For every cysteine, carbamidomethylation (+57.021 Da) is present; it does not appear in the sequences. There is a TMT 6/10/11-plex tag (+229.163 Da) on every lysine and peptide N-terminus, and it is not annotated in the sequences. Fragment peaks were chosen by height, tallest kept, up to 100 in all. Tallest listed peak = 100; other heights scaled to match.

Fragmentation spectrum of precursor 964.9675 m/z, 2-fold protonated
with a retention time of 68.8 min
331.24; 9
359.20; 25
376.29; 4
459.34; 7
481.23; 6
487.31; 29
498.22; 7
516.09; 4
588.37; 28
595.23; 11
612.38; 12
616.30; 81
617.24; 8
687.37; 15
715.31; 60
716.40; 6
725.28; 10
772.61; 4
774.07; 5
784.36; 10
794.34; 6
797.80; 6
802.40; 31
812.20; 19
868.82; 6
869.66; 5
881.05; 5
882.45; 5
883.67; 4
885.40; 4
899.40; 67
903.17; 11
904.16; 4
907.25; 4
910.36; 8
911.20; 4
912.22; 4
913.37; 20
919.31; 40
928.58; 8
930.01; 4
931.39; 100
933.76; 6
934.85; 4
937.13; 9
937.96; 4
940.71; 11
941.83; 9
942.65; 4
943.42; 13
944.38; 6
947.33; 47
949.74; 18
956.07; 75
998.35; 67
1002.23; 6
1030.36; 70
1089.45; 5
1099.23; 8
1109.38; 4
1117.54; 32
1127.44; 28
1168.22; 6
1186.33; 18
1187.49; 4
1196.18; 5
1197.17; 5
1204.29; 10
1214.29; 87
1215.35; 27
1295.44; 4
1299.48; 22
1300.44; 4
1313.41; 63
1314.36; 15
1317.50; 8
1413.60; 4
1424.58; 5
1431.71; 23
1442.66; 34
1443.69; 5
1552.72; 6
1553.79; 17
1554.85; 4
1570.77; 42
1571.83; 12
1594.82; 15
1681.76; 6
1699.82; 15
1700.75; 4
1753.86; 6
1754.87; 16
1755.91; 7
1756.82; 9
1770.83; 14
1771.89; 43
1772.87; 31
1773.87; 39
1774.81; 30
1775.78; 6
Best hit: EQEVSEVSSLNYCR
Confidence in the match: very strong
Modifications: only the fixed ones; Formula: C77[13C]4H130N21[15N]O30S; Error: +2.9 ppm; Bonds covered: 13 of 13; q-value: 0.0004; From protein: Zinc finger protein Rlf (RLF, Q13129); Species: Homo sapiens; Observed mass: 1927.920 Da; Residues whose order the peaks leave open: none
Annotation: 498.22 [y3 +YCR]; 612.38 [y4 +N]; 725.28 [y5 +L]; 812.20 [y6 +S]; 899.40 [y7 +S]; 998.35 [y8 +V]; 1127.44 [y9 +E]; 1214.29 [y10 +S]; 1313.41 [y11 +V]; 1442.66 [y12 +E]; 1570.77 [y13 +Q]; 359.20 [b1 +E]; 487.31 [b2 +Q]; 616.30 [b3 +E]; 715.31 [b4 +V]; 802.40 [b5 +S]; 931.39 [b6 +E]; 1030.36 [b7 +V]; 1117.54 [b8 +S]; 1317.50 [b10 +SL]; 1431.71 [b11 +N]; 1594.82 [b12 +Y]; 1754.87 [b13 +C]; 481.23 [y3-NH3]; 595.23 [y4-NH3]; 794.34 [y6-H2O]; 882.45 [y7-NH3]; 1109.38 [y9-H2O]; 1424.58 [y12-H2O]; 1552.72 [y13-H2O]; 1553.79 [y13-NH3]; 784.36 [b5-H2O]; 913.37 [b6-H2O]; 1413.60 [b11-H2O]; 331.24 [a1]; 459.34 [a2]; 588.37 [a3]; 687.37 [a4]; 1089.45 [a8]; 956.07 [precursor-H2O 2+]; 617.24 [b3 isotope]; 716.40 [b4 isotope]; 1215.35 [y10 isotope]; 1314.36 [y11 isotope]; 1443.69 [y12 isotope]; 1554.85 [y13-NH3 isotope]; 1571.83 [y13 isotope]; 1755.91 [b13 isotope]

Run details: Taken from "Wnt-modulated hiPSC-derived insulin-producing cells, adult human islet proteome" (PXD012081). Sample species: Homo sapiens. Sample conditions: run type: fraction series; material: hiPSC-derived pancreatic endocrine cells and adult pancreatic islets (mixed in TMT pool); extract: basic pH reversed-phase peptide fraction. Digestion enzyme: trypsin. For these measurements the instrument was Orbitrap Fusion and fragmentation was done by CID. Fragments were measured at unit resolution, so match them within 0.5 m/z.